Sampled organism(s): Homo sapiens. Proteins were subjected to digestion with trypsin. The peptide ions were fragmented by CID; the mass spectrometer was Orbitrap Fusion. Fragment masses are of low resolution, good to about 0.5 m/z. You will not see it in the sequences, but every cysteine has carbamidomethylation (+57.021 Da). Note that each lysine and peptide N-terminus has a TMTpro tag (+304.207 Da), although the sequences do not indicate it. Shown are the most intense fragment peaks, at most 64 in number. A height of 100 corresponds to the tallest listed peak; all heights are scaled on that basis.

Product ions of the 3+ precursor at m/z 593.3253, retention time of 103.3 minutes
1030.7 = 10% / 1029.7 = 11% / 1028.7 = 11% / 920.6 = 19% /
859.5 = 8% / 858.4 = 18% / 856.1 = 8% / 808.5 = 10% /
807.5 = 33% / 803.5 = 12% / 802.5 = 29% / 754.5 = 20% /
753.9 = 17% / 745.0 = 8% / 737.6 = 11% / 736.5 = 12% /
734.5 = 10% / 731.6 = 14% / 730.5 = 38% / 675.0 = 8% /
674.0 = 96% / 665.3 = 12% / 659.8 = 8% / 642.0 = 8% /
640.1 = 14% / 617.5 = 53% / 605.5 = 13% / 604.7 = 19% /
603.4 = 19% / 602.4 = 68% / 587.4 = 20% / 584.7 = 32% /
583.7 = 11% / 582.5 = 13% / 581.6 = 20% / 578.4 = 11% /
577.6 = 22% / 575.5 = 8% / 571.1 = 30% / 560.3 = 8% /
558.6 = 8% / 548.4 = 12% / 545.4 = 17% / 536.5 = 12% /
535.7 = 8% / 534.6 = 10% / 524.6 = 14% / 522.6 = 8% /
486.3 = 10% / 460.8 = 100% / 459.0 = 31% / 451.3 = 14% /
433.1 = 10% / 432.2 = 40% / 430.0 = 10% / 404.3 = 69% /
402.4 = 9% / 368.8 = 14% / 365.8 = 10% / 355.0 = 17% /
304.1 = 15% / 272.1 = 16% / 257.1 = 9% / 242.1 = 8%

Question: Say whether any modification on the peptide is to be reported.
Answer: None.

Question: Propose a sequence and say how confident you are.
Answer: SNVMALQQGIQER - 99%

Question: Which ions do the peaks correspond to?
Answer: 304.1 [y2] | 365.8 [y6^2] | 404.3 [b5^2] | 430.0 [y7^2] | 432.2 [y3] | 433.1 [y3 isotope] | 460.8 [b6^2] | 486.3 [y8^2] | 545.4 [y4] | 602.4 [y5] | 603.4 [y5 isotope] | 617.5 [b9^2] | 674.0 [b10^2] | 730.5 [y6] | 731.6 [y6 isotope] | 736.5 [b4] | 802.5 [b12^2] | 807.5 [b5] | 808.5 [b5 isotope] | 858.4 [y7] | 859.5 [y7 isotope] | 920.6 [b6]

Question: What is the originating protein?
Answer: Centrosomal protein of 290 kDa (CEP290, O15078), residues 348 to 360.

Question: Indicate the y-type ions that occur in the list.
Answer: y2, y3, y4, y5, y6, y7 and y8.

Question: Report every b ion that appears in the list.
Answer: b4, b5, b6, b9, b10 and b12.

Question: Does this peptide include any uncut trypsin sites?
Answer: No missed sites.